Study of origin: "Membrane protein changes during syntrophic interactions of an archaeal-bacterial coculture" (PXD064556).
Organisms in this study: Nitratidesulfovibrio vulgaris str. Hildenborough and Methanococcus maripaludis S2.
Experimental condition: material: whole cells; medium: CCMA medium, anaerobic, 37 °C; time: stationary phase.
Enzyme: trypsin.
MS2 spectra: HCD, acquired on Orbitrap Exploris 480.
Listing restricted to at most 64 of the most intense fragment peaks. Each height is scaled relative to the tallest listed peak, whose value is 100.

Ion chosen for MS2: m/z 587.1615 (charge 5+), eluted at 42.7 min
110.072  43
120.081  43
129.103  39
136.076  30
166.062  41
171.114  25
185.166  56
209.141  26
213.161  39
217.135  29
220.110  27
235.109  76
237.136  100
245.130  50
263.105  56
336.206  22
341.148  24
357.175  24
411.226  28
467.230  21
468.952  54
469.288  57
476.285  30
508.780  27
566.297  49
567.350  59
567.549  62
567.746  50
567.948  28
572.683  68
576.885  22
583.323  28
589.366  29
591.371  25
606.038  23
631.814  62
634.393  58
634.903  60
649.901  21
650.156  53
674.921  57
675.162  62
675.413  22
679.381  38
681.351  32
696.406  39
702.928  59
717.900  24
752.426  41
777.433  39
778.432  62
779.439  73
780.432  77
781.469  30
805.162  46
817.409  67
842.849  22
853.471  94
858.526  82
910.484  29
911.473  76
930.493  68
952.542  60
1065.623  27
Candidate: VHVALAGLDKLVPTLHDALRSLKVLPR (90%)
Modified residues: none | Elemental formula: C134H231N39O34 | Monoisotopic mass: 2930.7546 Da | Error: +5.6 ppm | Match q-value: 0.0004
Assignments: 237.136 [b2] | 858.526 [y15^2] | 572.683 [y15^3] | 567.549 [y26^5 13C] | 702.928 [y12^2] | 567.350 [y26^5] | 634.393 [y11^2] | 469.288 [y12^3 13C] | 468.952 [y12^3] | 567.746 [y26^5 13C2] | 110.072 [imm H] | 567.948 [y26^5 13C3] | 209.141 [a2] | 591.371 [b6] | 576.885 [y10^2] | 336.206 [b3]